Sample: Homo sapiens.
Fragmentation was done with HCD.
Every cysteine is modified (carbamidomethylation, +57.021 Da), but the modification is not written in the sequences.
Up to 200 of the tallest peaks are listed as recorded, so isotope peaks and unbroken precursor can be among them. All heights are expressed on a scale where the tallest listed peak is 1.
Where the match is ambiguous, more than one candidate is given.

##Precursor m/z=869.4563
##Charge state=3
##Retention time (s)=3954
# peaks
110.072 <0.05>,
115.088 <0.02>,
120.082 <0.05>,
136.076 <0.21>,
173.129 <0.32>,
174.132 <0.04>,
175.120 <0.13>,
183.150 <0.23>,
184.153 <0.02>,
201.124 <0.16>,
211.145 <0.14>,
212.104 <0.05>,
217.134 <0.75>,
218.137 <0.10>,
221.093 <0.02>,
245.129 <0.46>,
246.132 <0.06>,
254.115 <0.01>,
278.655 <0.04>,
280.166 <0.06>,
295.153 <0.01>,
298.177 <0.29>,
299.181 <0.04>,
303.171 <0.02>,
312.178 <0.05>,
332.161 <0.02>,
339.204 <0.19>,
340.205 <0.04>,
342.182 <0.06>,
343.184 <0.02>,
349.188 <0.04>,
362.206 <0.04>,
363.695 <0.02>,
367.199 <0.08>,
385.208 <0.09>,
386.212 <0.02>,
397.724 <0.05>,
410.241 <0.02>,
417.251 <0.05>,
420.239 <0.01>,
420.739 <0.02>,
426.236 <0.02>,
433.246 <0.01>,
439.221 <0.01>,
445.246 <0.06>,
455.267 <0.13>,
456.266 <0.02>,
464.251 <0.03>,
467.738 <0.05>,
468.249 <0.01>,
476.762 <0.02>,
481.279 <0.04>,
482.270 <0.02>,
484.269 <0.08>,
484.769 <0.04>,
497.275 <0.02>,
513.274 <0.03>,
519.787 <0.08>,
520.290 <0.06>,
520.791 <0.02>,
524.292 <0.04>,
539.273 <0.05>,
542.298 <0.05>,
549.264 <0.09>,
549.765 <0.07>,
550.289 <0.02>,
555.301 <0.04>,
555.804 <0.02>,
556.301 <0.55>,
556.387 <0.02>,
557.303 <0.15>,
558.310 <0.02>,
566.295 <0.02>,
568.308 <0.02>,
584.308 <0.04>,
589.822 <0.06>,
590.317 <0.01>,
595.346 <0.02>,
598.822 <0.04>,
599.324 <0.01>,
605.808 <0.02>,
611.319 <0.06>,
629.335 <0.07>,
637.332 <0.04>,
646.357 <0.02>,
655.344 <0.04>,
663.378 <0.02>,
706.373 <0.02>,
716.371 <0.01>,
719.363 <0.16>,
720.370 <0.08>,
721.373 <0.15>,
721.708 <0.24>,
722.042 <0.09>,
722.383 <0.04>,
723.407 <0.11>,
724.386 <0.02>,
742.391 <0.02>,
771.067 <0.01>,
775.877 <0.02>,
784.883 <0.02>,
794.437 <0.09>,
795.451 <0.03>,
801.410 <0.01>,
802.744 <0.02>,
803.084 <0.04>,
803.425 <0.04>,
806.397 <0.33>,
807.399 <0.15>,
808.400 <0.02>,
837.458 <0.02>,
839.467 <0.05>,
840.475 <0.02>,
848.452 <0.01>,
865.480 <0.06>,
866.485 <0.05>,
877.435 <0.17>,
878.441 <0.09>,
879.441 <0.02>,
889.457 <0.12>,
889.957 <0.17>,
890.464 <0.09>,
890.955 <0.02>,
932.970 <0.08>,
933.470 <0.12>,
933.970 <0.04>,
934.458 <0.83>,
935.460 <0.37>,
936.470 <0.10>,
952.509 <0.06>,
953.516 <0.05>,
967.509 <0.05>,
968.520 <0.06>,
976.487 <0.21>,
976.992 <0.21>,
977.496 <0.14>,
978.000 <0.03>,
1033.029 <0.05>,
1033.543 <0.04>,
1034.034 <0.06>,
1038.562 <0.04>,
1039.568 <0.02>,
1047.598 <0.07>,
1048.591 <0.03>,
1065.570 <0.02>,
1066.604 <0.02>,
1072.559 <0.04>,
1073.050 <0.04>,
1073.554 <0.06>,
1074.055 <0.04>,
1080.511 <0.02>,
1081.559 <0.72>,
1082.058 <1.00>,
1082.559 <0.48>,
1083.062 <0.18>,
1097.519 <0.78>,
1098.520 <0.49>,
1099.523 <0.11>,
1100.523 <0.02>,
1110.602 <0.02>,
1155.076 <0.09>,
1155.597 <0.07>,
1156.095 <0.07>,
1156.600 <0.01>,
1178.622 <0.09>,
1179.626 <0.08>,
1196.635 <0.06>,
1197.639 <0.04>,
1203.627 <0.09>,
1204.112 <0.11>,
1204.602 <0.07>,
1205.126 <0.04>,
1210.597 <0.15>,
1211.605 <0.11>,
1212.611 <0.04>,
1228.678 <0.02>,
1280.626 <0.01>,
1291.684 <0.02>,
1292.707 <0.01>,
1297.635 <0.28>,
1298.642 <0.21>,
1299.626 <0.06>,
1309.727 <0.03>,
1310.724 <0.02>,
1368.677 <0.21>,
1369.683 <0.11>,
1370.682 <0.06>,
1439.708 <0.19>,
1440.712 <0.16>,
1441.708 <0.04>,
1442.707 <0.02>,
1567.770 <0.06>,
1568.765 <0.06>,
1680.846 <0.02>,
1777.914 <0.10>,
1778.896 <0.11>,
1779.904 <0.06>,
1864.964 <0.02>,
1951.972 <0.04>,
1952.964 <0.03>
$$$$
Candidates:
1. SLPFPISSPLQAASIYGASYPFHR	near certain
Modified residues: none; Monoisotopic mass: 2605.3329 Da; Species: Homo sapiens; Observed mass: 2605.347 Da; Residues whose order the peaks leave open: S1-L2, P21-F22
Fragment ions: 1082.058 y20^2 13C | 934.458 y8 | 1097.519 y9 | 217.134 internal-PF-CO | 1081.559 y20^2 | 556.301 y4 | 1098.520 y9 13C | 1082.559 y20^2 13C2 | 245.129 internal-PF | 935.460 y8 13C | 806.397 y6 | 173.129 a2 | 298.177 b3 | 1297.635 y11 | 183.150 internal-LP-CO | 1298.642 y11 13C | 1368.677 y12 | 136.076 imm. Y | 976.487 y18^2 | 976.992 y18^2 13C | 1439.708 y13 | 339.204 internal-PLQ | 1083.062 y20^2 13C3 | 877.435 y7 | 889.957 y16^2 13C | 719.363 y5 | 1440.712 y13 13C | 201.124 b2 | 807.399 y6 13C | 557.303 y4 13C | 1210.597 y10 | 211.145 internal-LP | 977.496 y18^2 13C2 | 175.120 y1 | 455.267 internal-LPFP | 889.457 y16^2 | 933.470 y17^2 13C | 1099.523 y9 13C2 | 1369.683 y12 13C | 1211.605 y10 13C | 218.137 internal-PF-CO 13C | 1777.914 y16 | 936.470 y8 13C2 | 890.464 y16^2 13C2 | 1203.627 y22^2 | 549.264 y9^2 | 385.208 internal-PISS | 878.441 y7 13C | 720.370 y5 13C | 932.970 y17^2 | 549.765 y9^2 13C | 629.335 internal-PFPISS | 1567.770 y14 | 246.132 internal-PF 13C | 1568.765 y14 13C | 445.246 b4 | 342.182 internal-PFP | 1370.682 y12 13C2 | 280.166 b3-H2O | 312.178 y2 | 120.082 imm. F | 110.072 imm. H | 417.251 a4 | 1033.029 y19^2 | 539.273 y4-NH3 | 542.298 b5 | 1441.708 y13 13C2 | 299.181 b3 13C | 278.655 y4^2 | 1212.611 y10 13C2 | 481.279 internal-PLQAA | 340.205 internal-PLQ 13C | 803.084 y22^3 13C | 524.292 b5-H2O | 803.425 y22^3 13C2 | 174.132 a2 13C | 1951.972 y18 | 1072.559 y20-H2O^2 | 933.970 y17^2 13C2 | 978.000 y18^2 13C3 | 1309.727 b13 | 1952.964 y18 13C | 386.212 internal-PISS 13C | 426.236 internal-SPLQ | 410.241 internal-PLQA | 568.308 internal-PLQAAS | 456.266 internal-LPFP 13C | 802.744 y22^3 | 775.877 y14-NH3^2 | 879.441 y7 13C2 | 184.153 internal-LP-CO 13C | 221.093 internal-YG | 595.346 internal-PISSPL | 1100.523 y9 13C3 | 605.808 y10^2 | 558.310 y4 13C2 | 1442.707 y13 13C3 | 1310.724 b13 13C | 1680.846 y15 | 343.184 internal-PFP 13C | 808.400 y6 13C2 | 439.221 y7^2 | 1292.707 b13-NH3 | 295.153 y2-NH3